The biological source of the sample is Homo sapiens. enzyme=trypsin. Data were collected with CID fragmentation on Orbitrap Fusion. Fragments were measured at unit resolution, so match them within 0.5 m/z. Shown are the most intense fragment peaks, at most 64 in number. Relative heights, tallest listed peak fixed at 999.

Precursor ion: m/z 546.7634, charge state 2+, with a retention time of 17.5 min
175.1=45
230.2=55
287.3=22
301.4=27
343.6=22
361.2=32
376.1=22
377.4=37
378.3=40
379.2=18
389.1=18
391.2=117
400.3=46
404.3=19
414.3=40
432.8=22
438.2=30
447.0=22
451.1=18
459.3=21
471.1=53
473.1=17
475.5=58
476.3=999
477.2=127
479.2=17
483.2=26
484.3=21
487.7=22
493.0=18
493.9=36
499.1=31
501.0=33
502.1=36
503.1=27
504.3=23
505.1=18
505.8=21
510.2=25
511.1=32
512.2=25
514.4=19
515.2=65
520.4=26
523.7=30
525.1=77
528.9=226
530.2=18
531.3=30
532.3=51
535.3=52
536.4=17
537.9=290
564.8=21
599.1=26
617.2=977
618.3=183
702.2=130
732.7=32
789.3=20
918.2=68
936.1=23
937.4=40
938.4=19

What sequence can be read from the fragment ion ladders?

The precursor at m/z 546.7634 with charge 2+ has a neutral mass of 1091.512 Da.

y ions: C-terminus first, starting mass water plus a proton (19.018):
y1 175.1: +156.1 = R
y3 391.2: +216.1 = a gap that could be D + T, or E + S
y5 617.2: +226.0 = a gap that could be E + P, or L/I + L/I
What is left from the last y ion to MH+: 475.3 = a gap that could be D + M, or F + V, or M(+15.99) + V, after taking off the terminal +229.16

Beginning at a proton (1.007), read the b ions from the N-terminus:
b1 361.2: +360.2 = M with the terminal +229.16
b2 476.3: +115.1 = D
b4 702.2: +225.9 = a gap that could be E + P, or L/I + L/I
b5 789.3: +87.1 = S
Final b -> MH+ less water: 285.2 = a gap that could be E + R, or V + W

From b 789.3, y 175.1 and the neutral mass: 129.1 = E

Sequence with mass gaps: [TMT6plex]-MD[225.9]SER.

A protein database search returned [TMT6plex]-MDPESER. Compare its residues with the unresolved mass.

Gap 225.9 -> PE (226.095)
The peptide's calculated mass is 1091.512 Da.

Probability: 99%
Peaks accounted for: 476.3 b2, 617.2 y5, 537.9 prec-H2O++, 618.3 y5 13C, 702.2 b4, 477.2 b2 13C, 391.2 y3, 175.1 y1, 502.1 y4-H2O, 361.2 b1, 789.3 b5